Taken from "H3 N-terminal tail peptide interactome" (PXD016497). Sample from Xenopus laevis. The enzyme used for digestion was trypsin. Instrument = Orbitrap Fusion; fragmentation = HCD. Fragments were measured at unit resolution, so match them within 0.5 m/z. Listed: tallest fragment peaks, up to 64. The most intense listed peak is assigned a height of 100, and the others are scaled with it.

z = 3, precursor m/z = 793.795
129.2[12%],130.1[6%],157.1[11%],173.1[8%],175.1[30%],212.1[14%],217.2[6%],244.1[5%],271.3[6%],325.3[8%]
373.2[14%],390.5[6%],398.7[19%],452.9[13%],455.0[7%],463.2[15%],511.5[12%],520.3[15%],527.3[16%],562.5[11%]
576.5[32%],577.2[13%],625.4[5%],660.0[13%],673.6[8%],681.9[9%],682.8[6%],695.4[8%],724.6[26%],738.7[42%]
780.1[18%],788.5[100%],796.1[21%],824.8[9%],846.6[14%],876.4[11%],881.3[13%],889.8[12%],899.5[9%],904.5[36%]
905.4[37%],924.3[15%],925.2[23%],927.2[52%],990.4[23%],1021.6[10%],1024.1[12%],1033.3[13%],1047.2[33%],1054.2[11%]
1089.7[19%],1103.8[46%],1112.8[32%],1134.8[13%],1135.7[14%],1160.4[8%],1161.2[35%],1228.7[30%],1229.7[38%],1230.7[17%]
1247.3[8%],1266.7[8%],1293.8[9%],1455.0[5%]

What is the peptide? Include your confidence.
RLQELRELIPNIPFQMLLR [very high]

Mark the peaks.
175.1	y1
904.5	y7
452.9	y7^2
1228.7	y10
1455.0	y12
927.2	y15^2
527.3	b4
398.7	b6^2
463.2	b7^2
520.3	b8^2
576.5	b9^2
681.9	b11^2
455.0	b11^3
738.7	b12^2
990.4	b16^2
157.1	y1-H2O

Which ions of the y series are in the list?
y1, y7, y10, y12 and y15.

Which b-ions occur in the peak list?
b4, b6, b7, b8, b9, b11, b12 and b16.